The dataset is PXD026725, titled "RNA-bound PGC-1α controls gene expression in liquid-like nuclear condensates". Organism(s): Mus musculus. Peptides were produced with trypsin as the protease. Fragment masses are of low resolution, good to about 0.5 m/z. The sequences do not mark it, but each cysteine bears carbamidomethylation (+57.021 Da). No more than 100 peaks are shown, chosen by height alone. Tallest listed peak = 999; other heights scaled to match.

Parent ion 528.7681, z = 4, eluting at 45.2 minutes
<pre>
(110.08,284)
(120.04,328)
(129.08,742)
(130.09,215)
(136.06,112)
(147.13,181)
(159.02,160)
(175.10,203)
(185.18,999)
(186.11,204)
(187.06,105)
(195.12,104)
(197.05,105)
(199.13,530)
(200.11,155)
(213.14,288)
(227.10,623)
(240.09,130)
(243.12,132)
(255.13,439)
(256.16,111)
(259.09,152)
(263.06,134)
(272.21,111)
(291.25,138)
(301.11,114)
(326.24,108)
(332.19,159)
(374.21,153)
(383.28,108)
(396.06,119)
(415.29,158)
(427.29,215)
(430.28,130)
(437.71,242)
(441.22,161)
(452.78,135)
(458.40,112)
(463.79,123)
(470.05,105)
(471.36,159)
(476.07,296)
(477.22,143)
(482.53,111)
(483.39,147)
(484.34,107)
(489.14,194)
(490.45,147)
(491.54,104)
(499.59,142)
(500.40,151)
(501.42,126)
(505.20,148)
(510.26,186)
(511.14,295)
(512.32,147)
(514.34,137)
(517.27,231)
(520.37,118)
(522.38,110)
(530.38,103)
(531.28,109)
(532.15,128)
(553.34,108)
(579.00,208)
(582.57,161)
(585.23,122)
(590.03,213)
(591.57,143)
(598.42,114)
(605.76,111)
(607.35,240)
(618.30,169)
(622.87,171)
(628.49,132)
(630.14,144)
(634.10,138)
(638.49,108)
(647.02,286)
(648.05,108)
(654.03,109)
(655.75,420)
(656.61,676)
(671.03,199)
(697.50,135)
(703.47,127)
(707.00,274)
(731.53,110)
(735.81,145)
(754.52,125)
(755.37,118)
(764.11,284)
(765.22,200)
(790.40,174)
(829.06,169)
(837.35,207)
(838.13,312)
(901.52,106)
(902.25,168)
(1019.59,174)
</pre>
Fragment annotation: 110.08 (imm(H)); 120.04 (imm(F)); 129.08 (y1-H2O); 147.13 (y1); 159.02 (imm(W)); 185.18 (a2); 195.12 (b2-H2O); 213.14 (b2); 332.19 (y3); 510.26 (y9^2); 517.27 (y5); 579.00 (y10^2); 607.35 (y11^2); 655.75 (y12^2); 703.47 (y6); 764.11 (y14^2); 790.40 (y7); 837.35 (y15^2); 902.25 (y16^2); 1019.59 (y9)
Interpretation: VIPEFDTPGHTQSWGKGQK (99%)
Elemental formula: C95H142N26O29 | Error: -0.1 ppm | Backbone bonds with an ion: 13 of 18 | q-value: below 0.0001 | Neutral mass: 2111.043 Da | Residues the ladder does not order: V1-I2, D6-T7, T11-Q12, G15-K16, G17-Q18